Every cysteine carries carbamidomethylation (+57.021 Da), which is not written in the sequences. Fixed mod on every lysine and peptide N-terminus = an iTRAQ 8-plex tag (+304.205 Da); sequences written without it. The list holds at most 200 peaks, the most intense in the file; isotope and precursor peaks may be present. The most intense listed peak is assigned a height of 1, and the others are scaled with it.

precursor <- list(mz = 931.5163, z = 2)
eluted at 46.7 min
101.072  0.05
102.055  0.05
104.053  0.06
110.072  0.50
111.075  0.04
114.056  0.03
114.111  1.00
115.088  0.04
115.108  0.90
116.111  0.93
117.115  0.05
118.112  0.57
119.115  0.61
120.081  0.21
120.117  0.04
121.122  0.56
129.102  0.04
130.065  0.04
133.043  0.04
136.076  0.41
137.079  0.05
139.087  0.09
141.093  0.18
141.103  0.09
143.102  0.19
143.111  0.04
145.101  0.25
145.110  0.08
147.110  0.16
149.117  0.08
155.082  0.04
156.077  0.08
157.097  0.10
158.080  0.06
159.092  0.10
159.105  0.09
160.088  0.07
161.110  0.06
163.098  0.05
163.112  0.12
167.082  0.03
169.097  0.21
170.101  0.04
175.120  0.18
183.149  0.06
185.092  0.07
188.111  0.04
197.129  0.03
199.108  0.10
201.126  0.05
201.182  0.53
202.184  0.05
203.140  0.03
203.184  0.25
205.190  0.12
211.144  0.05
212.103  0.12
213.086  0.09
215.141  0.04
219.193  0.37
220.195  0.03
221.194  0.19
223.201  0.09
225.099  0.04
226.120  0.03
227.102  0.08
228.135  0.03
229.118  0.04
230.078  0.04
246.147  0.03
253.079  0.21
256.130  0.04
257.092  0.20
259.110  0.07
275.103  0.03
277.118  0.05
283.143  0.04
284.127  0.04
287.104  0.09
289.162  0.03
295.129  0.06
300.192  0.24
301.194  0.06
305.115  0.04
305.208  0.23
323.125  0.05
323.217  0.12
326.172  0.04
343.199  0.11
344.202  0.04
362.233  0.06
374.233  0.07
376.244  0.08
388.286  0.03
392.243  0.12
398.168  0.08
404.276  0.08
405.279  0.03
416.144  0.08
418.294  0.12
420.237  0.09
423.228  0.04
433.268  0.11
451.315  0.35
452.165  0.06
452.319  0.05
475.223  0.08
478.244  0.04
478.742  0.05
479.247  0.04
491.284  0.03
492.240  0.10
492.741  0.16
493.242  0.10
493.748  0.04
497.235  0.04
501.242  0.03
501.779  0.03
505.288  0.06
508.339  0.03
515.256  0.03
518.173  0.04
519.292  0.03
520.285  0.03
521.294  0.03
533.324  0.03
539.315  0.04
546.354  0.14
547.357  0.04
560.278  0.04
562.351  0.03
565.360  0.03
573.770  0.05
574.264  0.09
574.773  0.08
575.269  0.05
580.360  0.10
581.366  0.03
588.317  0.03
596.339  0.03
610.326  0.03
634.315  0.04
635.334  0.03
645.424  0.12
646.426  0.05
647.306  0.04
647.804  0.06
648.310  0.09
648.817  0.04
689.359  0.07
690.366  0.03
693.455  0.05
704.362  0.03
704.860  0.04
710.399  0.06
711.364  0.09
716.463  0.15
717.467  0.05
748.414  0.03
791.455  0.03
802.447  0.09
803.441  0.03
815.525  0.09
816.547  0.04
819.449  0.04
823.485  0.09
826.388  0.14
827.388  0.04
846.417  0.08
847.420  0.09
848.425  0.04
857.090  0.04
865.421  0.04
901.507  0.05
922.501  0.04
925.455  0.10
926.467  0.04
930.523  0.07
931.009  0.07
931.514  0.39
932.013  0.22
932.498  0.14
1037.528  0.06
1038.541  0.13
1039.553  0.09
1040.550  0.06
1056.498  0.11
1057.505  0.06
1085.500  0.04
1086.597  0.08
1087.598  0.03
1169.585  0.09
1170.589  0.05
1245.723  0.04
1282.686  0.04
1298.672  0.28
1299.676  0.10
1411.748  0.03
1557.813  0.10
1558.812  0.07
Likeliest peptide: SFGDDVMLIEK
Estimated confidence: 0.90
PTMs: only the fixed ones; Elemental formula: C69[13C]14H136N18[15N]2O25S; Theoretical neutral mass: 1861.0117 Da; Cleavages seen: 10 of 10; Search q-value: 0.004; Species: Penaeus vannamei; Neutral mass: 1861.018 Da
Peaks accounted for:
imm. E	102.055
imm. M	104.053
reporter	114.111
reporter	115.108
reporter	116.111
reporter	117.115
reporter	118.112
reporter	119.115
reporter	120.117
reporter	121.122
b(1)	392.243
y(1)	451.315
y(1) iso1	452.319
b(2)	539.315
y(2)-H2O	562.351
y(2)	580.360
y(2) iso1	581.366
b(3)	596.339
y(3)	693.455
b(4)	711.364
b(5)	826.388
b(5) iso1	827.388
precursor-H2O²⁺	922.501
b(6)	925.455
b(6) iso1	926.467
precursor²⁺	931.514
precursor²⁺ iso1	932.013
b(7)	1056.498
b(7) iso1	1057.505
b(8)	1169.585
b(8) iso1	1170.589
b(9)	1282.686

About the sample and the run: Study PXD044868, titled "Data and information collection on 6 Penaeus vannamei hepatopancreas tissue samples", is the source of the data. Sample source (organism): Penaeus vannamei. Sample conditions: material: hepatopancreas; treatment: white spot syndrome virus infection; time: 12 h post infection. Protein digestion was performed with trypsin. What were the spectra measured on? Q Exactive HF.